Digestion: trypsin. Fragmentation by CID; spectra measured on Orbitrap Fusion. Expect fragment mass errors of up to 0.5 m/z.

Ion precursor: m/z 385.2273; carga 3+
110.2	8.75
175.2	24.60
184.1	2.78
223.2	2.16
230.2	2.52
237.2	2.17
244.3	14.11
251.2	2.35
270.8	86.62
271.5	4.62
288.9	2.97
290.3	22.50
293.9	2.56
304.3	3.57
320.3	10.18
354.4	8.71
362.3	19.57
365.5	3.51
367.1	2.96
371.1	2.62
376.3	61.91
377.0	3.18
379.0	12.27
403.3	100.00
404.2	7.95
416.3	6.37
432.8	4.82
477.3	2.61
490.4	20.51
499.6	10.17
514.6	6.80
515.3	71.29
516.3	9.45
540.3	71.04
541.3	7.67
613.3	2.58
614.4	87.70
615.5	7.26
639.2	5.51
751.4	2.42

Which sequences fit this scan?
{"(tmt)-WVVHIDR": 0.99}

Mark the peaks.
y1 = 175.2, y2 = 290.3, y3 = 403.3, y4 = 540.3, y4++ = 270.8, y5 = 639.2, y5++ = 320.3, b1 = 416.3, b2 = 515.3, b3 = 614.4, b4 = 751.4, b4++ = 376.3, b5++ = 432.8, b6++ = 490.4, Imm-H = 110.2, y3 isotope = 404.2, b2 isotope = 516.3, y4 isotope = 541.3, b3 isotope = 615.5

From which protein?
60S ribosomal protein L26 (PAPYR_5288, A0ABQ8UN77), residues 79 to 85.

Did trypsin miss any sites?
There are none.

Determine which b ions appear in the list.
b1, b2, b3, b4, b5 and b6.

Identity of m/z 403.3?
The annotation at m/z 403.3 is y3, which stands for the last 3 residues (IDR), charge 1+.